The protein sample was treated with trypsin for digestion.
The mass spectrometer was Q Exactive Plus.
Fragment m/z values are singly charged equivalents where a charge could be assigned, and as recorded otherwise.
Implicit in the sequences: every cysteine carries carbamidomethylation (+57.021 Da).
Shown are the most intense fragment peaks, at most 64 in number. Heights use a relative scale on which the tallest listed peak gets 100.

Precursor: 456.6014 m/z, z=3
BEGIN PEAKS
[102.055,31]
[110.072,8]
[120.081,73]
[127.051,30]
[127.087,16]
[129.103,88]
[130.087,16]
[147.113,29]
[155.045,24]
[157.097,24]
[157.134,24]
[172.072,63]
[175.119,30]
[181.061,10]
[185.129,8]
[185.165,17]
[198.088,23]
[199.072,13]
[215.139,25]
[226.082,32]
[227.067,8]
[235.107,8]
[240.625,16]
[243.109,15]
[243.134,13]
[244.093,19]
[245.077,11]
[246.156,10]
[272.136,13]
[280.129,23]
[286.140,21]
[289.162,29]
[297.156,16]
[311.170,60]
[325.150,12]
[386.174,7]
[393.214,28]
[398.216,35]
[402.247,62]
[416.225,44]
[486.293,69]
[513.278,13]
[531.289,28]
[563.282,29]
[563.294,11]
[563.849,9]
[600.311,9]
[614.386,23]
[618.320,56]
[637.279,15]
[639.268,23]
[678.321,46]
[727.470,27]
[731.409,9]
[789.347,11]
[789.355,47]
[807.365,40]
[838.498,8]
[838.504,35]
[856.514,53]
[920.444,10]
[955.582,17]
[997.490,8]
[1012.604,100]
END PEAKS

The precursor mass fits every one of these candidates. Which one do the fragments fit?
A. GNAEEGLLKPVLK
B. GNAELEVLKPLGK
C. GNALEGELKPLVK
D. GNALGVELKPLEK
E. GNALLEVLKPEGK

Option D: GNALGVELKPLEK. Looking at matched b and y ions, we get 3 for A, 3 for B, 4 for C, 9 for D and 4 for E.

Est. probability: 99%
Peak identities: 147.113: y_1 +K; 486.293: y_4 +PLE; 614.386: y_5 +K; 727.470: y_6 +L; 856.514: y_7 +E; 955.582: y_8 +V; 1012.604: y_9 +G; 172.072: b_2 +GN; 243.109: b_3 +A; 129.103: y_1-H2O; 130.087: y_1-NH3; 838.504: y_7-H2O; 155.045: b_2-NH3; 226.082: b_3-NH3; 286.140: int(GVE); 102.055: immonium E